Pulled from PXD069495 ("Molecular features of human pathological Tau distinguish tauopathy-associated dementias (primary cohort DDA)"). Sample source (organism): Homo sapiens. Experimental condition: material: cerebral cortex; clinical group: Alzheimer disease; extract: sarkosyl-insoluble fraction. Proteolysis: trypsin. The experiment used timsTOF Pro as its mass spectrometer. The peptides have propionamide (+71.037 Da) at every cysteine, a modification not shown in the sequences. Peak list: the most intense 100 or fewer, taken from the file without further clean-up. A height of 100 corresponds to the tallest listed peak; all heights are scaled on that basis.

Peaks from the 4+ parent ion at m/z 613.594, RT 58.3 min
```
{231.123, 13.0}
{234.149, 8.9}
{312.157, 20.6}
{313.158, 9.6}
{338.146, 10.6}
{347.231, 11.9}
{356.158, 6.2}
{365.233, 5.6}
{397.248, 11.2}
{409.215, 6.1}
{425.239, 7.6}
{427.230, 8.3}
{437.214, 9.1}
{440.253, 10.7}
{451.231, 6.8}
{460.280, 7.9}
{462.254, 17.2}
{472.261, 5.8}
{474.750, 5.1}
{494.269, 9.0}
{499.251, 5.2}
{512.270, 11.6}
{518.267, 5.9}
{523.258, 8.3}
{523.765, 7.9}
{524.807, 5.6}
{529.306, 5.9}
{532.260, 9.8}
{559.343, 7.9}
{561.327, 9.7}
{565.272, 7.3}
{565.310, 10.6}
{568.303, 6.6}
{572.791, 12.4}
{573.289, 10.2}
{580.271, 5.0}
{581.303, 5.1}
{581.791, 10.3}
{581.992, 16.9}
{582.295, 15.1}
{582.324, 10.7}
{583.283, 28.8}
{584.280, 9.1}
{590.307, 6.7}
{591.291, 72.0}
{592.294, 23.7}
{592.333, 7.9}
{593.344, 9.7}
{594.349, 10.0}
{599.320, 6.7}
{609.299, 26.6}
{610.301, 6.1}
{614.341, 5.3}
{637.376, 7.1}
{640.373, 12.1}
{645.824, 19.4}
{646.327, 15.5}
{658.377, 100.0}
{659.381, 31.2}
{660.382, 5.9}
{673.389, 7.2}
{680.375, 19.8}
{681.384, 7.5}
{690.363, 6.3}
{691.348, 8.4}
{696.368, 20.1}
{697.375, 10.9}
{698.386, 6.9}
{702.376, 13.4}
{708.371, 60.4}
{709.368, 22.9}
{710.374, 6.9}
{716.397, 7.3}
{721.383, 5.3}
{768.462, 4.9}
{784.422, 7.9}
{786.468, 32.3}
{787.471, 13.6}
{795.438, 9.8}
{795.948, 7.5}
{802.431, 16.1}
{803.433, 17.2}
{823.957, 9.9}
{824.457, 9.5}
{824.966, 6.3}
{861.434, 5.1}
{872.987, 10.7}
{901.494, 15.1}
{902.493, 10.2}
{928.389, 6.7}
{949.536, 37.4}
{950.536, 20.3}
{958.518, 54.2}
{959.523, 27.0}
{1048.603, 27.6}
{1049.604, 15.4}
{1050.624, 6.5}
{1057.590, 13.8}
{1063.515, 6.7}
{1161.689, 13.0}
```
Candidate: DN(deam)IKHVPGGGSVQIVYKPVDLSK
How sure: 95%
Modified residues: deamidation on N2
Elemental formula: C110H179N29O34
Cleavages seen: 15 of 22
Measured neutral mass: 2450.347 Da
Annotated peaks: 234.15 y2+, 312.16 PVD internal, 313.16 PVD internal 13C, 347.23 y3+, 356.16 PGGGS internal, 425.24 PVDL internal, 440.25 KPVD internal, 451.23 b9-H2O++, 462.25 y4+, 494.27 N(deam)IKH internal, 512.27 PVDLS internal, 523.26 b11-H2O++, 524.81 y9++, 532.26 b11++, 561.33 y5+, 572.79 b12-H2O++, 573.29 b12-H2O++ 13C, 581.30 a5+, 581.79 b12++, 581.99 y17+++, 582.32 y17+++ 13C, 591.29 b5-H2O+, 592.29 b5-H2O+ 13C, 609.30 b5+, 610.30 b5+ 13C, 640.37 y6-H2O+, 645.82 b13++, 646.33 b13++ 13C, 658.38 y6+, 659.38 y6+ 13C, 660.38 y6+ 13C2, 680.38 a6+, 681.38 a6+ 13C, 690.36 b6-H2O+, 691.35 b6-NH3+, 702.38 b14++, 708.37 b6+, 709.37 b6+ 13C, 710.37 b6+ 13C2, 768.46 y7-H2O+, 786.47 y7+, 787.47 y7+ 13C, 795.44 y15++, 823.96 y16++, 824.46 y16++ 13C, 824.97 y16++ 13C2, 949.54 y8+, 950.54 y8+ 13C, 1048.60 y9+, 1049.60 y9+ 13C, 1063.52 b11+, 1161.69 y10+